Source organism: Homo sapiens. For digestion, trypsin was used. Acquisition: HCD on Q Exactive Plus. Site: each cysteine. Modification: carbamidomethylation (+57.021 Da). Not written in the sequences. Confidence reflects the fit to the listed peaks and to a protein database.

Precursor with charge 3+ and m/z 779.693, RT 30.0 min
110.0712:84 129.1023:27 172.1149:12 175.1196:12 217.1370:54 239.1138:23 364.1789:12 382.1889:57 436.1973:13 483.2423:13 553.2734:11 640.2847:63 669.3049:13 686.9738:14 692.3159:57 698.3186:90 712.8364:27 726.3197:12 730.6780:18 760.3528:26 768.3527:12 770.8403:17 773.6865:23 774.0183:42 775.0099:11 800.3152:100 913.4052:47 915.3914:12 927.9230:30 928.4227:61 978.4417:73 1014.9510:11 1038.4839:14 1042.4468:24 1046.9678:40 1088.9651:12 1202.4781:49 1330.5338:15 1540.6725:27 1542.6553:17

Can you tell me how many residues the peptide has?
Residue count: 19.

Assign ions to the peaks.
- y1 +R, 175.1196
- y3 +TC, 436.1973
- y5 +GF, 640.2847
- y6 +C, 800.3152
- y7 +I, 913.4052
- y8 +E, 1042.4468
- y9 +C, 1202.4781
- y10 +Q, 1330.5338
- y12 +PL, 1540.6725
- y12²⁺, 770.8403
- y15²⁺ +GEK, 927.9230
- y16²⁺ +T, 978.4417
- y17²⁺ +H, 1046.9678
- y17³⁺, 698.3186
- b3 +MIH, 382.1889
- b4 +T, 483.2423
- b6 +GE, 669.3049
- b12²⁺, 712.8364
- b3-H2O, 364.1789
- a2, 217.1370
- prec-H2O³⁺, 773.6865
- prec-NH3³⁺, 774.0183
- internal-HT, 239.1138
- imm H, 110.0712
- y15²⁺ iso1, 928.4227

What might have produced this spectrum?
MIHTGEKPLQCEICGFTCR, confident, 99%